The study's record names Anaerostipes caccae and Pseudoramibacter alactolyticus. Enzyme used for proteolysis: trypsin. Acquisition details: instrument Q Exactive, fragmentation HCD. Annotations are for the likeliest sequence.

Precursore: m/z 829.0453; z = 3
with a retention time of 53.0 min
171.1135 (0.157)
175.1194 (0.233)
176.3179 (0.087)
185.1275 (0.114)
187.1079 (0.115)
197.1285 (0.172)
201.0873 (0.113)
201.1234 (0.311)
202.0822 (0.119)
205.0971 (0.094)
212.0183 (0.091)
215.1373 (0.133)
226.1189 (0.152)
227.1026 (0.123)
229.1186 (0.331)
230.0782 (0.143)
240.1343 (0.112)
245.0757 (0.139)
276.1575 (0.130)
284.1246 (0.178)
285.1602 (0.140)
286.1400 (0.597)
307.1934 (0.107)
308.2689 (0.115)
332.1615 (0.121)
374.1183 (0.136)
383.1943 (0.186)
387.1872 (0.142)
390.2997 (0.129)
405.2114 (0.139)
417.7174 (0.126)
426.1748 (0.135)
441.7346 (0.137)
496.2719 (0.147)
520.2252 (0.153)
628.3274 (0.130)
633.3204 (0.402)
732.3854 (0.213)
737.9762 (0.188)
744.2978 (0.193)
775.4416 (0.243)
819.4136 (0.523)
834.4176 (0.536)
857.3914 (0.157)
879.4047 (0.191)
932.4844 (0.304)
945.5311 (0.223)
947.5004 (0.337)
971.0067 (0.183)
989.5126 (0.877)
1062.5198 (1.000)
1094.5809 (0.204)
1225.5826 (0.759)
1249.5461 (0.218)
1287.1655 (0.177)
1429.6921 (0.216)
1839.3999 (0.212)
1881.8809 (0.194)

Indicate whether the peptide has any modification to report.
Yes - carbamidomethylation on C3.

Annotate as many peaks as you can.
1062.52: y19++, 989.51: y9, 286.14: VDA internal, 819.41: y7, 633.32: y5, 932.48: y8, 732.39: y6, 744.30: b7, 383.19: PVDA internal, 857.39: b8, 520.23: y4, 387.19: y3-H2O, 374.12: DEE internal, 276.16: y2, 202.08: b2

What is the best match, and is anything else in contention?
NSC[+57.0215]PVDALTYDEMGLSVIDEEK, probability 99%

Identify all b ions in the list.
b2, b7 and b8.

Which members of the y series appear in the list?
y2, y4, y5, y6, y7, y8, y9 and y19.

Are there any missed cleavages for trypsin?
Zero.

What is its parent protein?
4Fe-4S binding domain protein (HMP0721_1831, E6MIJ6, Pseudoramibacter alactolyticus), residues 154 to 175.